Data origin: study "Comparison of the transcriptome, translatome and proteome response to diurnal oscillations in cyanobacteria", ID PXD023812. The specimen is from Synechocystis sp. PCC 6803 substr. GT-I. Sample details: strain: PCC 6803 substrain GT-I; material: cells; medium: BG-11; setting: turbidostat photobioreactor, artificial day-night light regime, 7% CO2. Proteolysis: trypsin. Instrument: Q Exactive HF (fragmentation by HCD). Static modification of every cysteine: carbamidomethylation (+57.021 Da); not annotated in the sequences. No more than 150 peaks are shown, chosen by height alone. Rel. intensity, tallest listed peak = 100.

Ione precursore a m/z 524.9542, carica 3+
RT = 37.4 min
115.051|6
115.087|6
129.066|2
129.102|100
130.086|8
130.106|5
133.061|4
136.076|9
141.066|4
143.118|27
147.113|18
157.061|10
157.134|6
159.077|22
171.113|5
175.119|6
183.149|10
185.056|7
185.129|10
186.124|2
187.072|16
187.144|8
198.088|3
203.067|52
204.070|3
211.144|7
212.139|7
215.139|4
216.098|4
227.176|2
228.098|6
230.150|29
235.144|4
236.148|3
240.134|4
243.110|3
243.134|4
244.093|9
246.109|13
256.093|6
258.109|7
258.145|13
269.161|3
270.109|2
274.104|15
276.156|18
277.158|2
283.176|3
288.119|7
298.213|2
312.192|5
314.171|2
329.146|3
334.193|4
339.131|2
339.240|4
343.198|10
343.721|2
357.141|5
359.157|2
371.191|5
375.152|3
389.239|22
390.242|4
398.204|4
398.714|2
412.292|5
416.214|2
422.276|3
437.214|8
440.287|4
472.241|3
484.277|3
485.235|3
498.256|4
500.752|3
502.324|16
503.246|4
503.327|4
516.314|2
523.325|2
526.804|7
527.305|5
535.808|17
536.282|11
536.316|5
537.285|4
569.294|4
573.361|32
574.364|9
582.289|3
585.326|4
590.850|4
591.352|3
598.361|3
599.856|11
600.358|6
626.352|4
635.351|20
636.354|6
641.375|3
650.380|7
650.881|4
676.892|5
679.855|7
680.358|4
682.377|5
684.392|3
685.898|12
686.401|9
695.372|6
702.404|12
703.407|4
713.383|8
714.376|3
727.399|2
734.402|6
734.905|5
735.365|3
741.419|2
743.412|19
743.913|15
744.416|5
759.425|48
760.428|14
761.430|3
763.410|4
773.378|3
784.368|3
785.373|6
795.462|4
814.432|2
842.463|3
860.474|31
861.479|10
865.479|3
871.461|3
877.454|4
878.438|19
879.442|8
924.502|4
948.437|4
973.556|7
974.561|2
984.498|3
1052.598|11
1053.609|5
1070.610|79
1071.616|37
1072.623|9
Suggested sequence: SN(+0.98)ATKPLTGEALLEK [near certain, 99%]
Mods: deamidation on N2
Molecular formula: C68H117N17O25
Monoisotopic mass: 1571.8407 Da
Error: +0.1 ppm
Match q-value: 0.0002
Organism: Synechocystis sp.
Measured neutral mass: 1571.841 Da
Peaks accounted for: y_1 = 147.113, y_2 = 276.156, y_3 = 389.239, y_4 = 502.324, y_5 = 573.361, y_6 = 702.404, y_7 = 759.425, y_8 = 860.474, y_9 = 973.556, y_10 = 1070.610, y_10²⁺ = 535.808, y_11²⁺ = 599.856, y_12²⁺ = 650.380, y_13²⁺ = 685.898, y_14²⁺ = 743.412, b_2 = 203.067, b_3 = 274.104, b_4 = 375.152, b_5 = 503.246, b_7 = 713.383, b_8 = 814.432, b_10²⁺ = 500.752, y_1-H2O = 129.102, y_1-NH3 = 130.086, y_2-H2O = 258.145, y_6-H2O = 684.392, y_7-H2O = 741.419, y_8-H2O = 842.463, y_10-H2O = 1052.598, y_10-H2O²⁺ = 526.804, y_11-H2O²⁺ = 590.850, y_12-H2O²⁺ = 641.375, y_13-H2O²⁺ = 676.892, y_14-H2O²⁺ = 734.402, b_2-H2O = 185.056, b_3-H2O = 256.093, b_4-H2O = 357.141, b_5-H2O = 485.235, b_6-H2O = 582.289, b_7-H2O = 695.372, b_8-H2O²⁺ = 398.714, a_3 = 246.109, int TG-H2O = 141.066, int AL-CO = 157.134, int TG = 159.077, int PL-CO = 183.149, int AL = 185.129, int N(+0.98)A = 187.072, int LT-CO = 187.144, int PL = 211.144, int TK-H2O = 212.139, int LT = 215.139, int LL = 227.176, int TK = 230.150, int LE = 243.134, int GEA = 258.109, int N(+0.98)AT-H2O = 270.109, int N(+0.98)AT = 288.119, int ALL = 298.213, int PLT = 312.192, int EAL = 314.171, int KPL = 339.240, int TGEA = 359.157, int GEAL = 371.191, int N(+0.98)ATK = 416.214, int TKPL = 440.287, int PLTGE = 498.256, int PLTGEA = 569.294, y_1-H2O iso1 = 130.106, b_2 iso1 = 204.070, y_2 iso1 = 277.158, y_3 iso1 = 390.242, y_4 iso1 = 503.327, y_10-H2O²⁺ iso1 = 527.305, y_5 iso1 = 574.364, y_11-H2O²⁺ iso1 = 591.352, y_11²⁺ iso1 = 600.358, y_12²⁺ iso1 = 650.881, y_13²⁺ iso1 = 686.401, y_6 iso1 = 703.407, y_14-H2O²⁺ iso1 = 734.905, y_14²⁺ iso1 = 743.913, y_14²⁺ iso2 = 744.416, y_7 iso1 = 760.428, y_7 iso2 = 761.430, y_8 iso1 = 861.479, y_9 iso1 = 974.561, y_10-H2O iso1 = 1053.609, y_10 iso1 = 1071.616, y_10 iso2 = 1072.623